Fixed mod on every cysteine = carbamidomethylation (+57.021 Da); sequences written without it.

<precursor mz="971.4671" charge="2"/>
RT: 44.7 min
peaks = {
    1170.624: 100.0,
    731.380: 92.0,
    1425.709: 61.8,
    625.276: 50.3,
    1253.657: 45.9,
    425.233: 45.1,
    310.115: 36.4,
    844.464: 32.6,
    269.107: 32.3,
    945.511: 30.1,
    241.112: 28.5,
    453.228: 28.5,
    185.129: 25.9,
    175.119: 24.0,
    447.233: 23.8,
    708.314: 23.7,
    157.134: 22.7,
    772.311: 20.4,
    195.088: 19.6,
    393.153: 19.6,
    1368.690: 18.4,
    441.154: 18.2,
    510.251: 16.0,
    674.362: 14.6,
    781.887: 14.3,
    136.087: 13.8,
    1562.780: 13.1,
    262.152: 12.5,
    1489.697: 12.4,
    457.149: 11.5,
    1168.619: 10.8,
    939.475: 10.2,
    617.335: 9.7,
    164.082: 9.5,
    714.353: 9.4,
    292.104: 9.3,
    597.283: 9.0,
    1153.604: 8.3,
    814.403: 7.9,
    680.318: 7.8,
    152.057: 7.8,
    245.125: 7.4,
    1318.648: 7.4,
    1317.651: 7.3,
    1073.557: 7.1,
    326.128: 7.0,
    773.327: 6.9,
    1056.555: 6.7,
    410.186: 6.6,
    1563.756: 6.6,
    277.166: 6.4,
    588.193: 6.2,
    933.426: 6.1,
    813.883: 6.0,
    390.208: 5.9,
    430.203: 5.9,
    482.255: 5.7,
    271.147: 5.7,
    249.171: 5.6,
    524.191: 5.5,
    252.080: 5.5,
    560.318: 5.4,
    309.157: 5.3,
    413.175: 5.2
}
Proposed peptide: ALMHGDM[Oxidation]PQTIGGGIGQSR
Estimated confidence: 99%
Next best: none in contention
Theoretical neutral mass: 1940.9197 Da; Error: -0.0 ppm; Cleavages seen: 17 of 18; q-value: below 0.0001
Assigned peaks:
| m/z | ion |
|---|---|
| 157.134 | a2 |
| 175.119 | y1 |
| 185.129 | b2 |
| 195.088 | internal HG |
| 241.112 | internal MH-CO |
| 245.125 | y2-NH3 |
| 262.152 | y2 |
| 269.107 | internal MH |
| 310.115 | internal HGD |
| 326.128 | internal MHG |
| 390.208 | y3 |
| 425.233 | a4 |
| 430.203 | y4-NH3 |
| 441.154 | internal MHGD |
| 447.233 | y4 |
| 453.228 | b4 |
| 457.149 | internal HGDM[Oxidation] |
| 482.255 | a5 |
| 510.251 | b5 |
| 560.318 | y5 |
| 597.283 | b11-H2O^2 |
| 617.335 | y6 |
| 625.276 | b6 |
| 674.362 | y7 |
| 708.314 | b7-CH4SO |
| 714.353 | y8-NH3 |
| 731.380 | y8 |
| 772.311 | b7 |
| 781.887 | y16-CH4SO^2 |
| 813.883 | y16^2 |
| 844.464 | y9 |
| 933.426 | b9-CH4SO |
| 945.511 | y10 |
| 1056.555 | y11-NH3 |
| 1073.557 | y11 |
| 1153.604 | y12-NH3 |
| 1170.624 | y12 |
| 1253.657 | y13-CH4SO |
| 1317.651 | y13 |
| 1318.648 | y13 M+1 |
| 1368.690 | y14-CH4SO |
| 1425.709 | y15-CH4SO |
| 1489.697 | y15 |

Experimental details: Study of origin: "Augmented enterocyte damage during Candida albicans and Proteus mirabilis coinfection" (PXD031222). Species in the dataset: Candida albicans and Proteus mirabilis HI4320. Sample conditions: strain: HI4320; medium: KBM cell culture medium; treatment: none (unconditioned medium); time: 5 h. Digested with trypsin. Instrument used: Q Exactive HF.